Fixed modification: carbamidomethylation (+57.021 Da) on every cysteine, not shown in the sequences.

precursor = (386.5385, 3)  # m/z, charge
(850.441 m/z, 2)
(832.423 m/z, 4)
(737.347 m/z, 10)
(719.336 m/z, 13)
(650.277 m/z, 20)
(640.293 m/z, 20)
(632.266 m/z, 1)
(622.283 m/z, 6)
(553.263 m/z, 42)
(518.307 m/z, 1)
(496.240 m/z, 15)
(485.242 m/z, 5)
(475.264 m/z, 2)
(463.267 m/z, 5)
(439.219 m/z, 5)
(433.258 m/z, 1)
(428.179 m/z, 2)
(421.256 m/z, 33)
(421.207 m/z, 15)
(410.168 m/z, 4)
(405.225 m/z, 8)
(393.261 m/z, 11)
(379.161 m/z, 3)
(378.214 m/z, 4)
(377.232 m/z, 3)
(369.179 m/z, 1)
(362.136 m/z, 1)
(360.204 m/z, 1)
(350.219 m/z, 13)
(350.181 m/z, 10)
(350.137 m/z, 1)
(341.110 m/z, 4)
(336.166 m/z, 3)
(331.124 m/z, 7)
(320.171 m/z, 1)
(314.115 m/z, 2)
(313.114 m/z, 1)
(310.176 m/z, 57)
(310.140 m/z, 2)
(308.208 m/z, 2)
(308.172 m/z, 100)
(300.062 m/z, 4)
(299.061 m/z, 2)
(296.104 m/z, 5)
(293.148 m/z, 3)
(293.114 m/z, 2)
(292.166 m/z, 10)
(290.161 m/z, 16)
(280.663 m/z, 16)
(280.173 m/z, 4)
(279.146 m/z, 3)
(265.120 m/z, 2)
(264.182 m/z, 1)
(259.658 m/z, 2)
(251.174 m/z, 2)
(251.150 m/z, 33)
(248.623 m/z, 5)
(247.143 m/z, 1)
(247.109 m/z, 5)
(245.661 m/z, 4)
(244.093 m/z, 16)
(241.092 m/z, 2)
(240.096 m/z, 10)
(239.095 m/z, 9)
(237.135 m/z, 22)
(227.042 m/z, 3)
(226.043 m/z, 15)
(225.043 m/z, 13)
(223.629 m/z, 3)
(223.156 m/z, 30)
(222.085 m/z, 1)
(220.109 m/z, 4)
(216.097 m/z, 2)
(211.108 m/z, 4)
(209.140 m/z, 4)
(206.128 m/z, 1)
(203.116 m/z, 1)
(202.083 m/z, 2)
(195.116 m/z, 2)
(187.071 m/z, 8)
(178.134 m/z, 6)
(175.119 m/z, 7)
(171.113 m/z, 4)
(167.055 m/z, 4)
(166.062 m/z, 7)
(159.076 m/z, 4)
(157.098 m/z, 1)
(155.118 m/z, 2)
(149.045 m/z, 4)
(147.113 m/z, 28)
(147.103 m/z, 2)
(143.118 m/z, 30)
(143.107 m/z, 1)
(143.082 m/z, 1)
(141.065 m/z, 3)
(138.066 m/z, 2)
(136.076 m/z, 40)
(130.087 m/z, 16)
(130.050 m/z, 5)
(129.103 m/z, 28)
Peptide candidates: {"AVHLPSGGQ[Deamidated]YK": 0.99}
PTMs: deamidation on Q9
Chemical formula: C52H80N14O16
Matched intensity: 73%
Organism: Homo sapiens
Observed mass: 1156.594 Da
Residues the ladder does not order: A1-V2
Ion assignments:
y1-H2O	129.103
y1-NH3	130.087
immonium Y	136.076
a2	143.118
y1	147.113
int. GQ[Deamidated]-CO	159.076
b2	171.113
int. GQ[Deamidated]	187.071
int. SGG	202.083
int. VH-CO	209.140
int. HL-CO	223.156
int. VH	237.135
int. GGQ[Deamidated]	244.093
y4^2	248.623
int. HL	251.150
b5^2	259.658
int. Q[Deamidated]Y-CO	265.120
b3-H2O	290.161
y2-H2O	292.166
int. Q[Deamidated]Y	293.114
y2-NH3	293.148
b3	308.172
y2	310.176
int. SGGQ[Deamidated]	331.124
int. GQ[Deamidated]Y	350.137
int. VHL	350.219
y7^2	369.179
a4	393.261
y3-H2O	421.207
b4	421.256
int. PSGGQ[Deamidated]	428.179
y3	439.219
y9-H2O^2	485.242
y4	496.240
b5	518.307
y5	553.263
y6-H2O	622.283
y6	640.293
y7-H2O	719.336
y7	737.347
y8-H2O	832.423

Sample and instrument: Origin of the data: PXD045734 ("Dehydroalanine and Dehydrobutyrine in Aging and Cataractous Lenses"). The sample was obtained from Homo sapiens. Experimental condition: material: lens fiber cells; extract: urea-insoluble fraction; lens region: outer nucleus. Digestion of the proteins employed trypsin. Peptides were fragmented with HCD and the spectra were recorded on Q Exactive.